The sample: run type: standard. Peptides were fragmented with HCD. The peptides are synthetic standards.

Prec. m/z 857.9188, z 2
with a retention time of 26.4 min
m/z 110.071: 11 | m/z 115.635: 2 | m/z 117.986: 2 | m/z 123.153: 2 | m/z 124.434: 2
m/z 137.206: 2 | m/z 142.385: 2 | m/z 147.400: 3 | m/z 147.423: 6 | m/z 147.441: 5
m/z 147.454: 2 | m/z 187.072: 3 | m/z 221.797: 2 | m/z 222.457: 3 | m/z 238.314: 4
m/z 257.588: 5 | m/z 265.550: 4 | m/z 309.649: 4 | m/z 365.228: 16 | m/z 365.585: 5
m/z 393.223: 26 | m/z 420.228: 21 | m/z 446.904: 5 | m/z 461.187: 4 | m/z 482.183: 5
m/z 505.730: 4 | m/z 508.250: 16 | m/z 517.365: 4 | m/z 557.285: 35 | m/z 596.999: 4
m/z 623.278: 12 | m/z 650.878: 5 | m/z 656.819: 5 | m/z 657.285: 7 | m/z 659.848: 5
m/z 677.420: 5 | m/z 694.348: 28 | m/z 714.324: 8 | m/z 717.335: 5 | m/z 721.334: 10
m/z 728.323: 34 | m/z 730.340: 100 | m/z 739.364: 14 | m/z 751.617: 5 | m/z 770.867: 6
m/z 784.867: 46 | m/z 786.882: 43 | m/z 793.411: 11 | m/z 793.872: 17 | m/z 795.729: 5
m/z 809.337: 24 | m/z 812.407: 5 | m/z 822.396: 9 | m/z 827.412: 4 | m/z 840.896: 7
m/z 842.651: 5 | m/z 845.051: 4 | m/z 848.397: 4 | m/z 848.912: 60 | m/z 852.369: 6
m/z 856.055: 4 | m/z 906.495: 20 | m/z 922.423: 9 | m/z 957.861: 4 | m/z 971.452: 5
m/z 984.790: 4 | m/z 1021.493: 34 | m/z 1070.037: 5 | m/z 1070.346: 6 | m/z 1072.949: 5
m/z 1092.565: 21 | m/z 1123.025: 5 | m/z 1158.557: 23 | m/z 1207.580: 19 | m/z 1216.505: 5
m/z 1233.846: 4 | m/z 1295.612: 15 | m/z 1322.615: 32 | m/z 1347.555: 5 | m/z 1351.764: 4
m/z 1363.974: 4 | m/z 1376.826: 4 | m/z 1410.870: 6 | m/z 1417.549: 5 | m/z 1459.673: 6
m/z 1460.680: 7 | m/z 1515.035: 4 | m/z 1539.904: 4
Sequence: AALHDDADLVHHC(cam)IK, 99%
Modifications: carbamidomethylation on C13 | Molecular formula: C73H115N23O23S | Calculated monoisotopic mass: 1713.8257 Da | Precursor error: -1.5 ppm | Explained intensity: 70% | Bonds covered: 13 of 14 | Observed mass: 1713.823 Da | Residues the ladder does not order: A7-D8
Explained peaks: imm H = 110.071, int. DA = 187.072, a4 = 365.228, b4 = 393.223, y3 = 420.228, b5 = 508.250, y4 = 557.285, b6 = 623.278, y5 = 694.348, y12-H2O 2+ = 721.334, b13 2+ = 728.323, y12 2+ = 730.340, b14 2+ = 784.867, y13 2+ = 786.882, y6 = 793.411, b8 = 809.337, y14 2+ = 822.396, parent-H2O 2+ = 848.912, y7 = 906.495, b9 = 922.423, b10 = 1021.493, y9 = 1092.565, b11 = 1158.557, y10 = 1207.580, b12 = 1295.612, y11 = 1322.615, y12 = 1459.673, y12 13C = 1460.680